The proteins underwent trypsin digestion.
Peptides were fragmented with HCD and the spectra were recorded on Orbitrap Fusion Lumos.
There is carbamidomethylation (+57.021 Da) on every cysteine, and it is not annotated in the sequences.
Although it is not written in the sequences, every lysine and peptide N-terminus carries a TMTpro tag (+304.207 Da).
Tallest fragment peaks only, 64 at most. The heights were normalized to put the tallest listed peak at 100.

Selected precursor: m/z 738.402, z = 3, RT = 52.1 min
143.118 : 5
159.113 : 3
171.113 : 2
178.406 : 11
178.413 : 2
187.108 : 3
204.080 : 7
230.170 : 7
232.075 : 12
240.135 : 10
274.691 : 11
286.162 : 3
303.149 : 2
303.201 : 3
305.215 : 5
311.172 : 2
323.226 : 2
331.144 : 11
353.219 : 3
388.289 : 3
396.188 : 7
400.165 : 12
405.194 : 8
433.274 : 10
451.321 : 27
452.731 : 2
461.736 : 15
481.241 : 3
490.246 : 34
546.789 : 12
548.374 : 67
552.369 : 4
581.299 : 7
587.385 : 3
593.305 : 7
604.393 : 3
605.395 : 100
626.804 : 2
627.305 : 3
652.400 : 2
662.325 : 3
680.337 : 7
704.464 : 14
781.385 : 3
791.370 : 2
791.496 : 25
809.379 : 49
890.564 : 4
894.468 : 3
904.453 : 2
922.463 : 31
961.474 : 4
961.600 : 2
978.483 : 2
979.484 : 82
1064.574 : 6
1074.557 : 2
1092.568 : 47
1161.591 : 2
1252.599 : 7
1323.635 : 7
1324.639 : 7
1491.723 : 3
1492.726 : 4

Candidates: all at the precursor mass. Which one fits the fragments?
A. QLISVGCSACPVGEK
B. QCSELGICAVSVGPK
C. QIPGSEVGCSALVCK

B, peptide QCSELGICAVSVGPK. The b and y ion matches total 3 for A, 18 for B and 2 for C.

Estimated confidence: near certain, 99%
Matched peaks: 143.118 is int(LG-CO); 159.113 is int(VS-CO); 171.113 is int(LG); 187.108 is int(VS); 204.080 is int(CA-CO); 232.075 is int(CA); 274.691 is y2++; 303.201 is y3++; 305.215 is whole tag; 331.144 is int(GIC); 433.274 is b1; 451.321 is y1; 548.374 is y2; 587.385 is y3-H2O; 593.305 is b2; 605.395 is y3; 662.325 is b3-H2O; 680.337 is b3; 704.464 is y4; 781.385 is a4; 791.370 is b4-H2O; 791.496 is y5; 809.379 is b4; 890.564 is y6; 894.468 is a5; 904.453 is b5-H2O; 922.463 is b5; 961.474 is b6-H2O; 961.600 is y7; 979.484 is b6; 1064.574 is a7; 1074.557 is b7-H2O; 1092.568 is b7; 1252.599 is b8; 1323.635 is b9; 1324.639 is b9 isotope; 1491.723 is b11-H2O; 1492.726 is b11-H2O isotope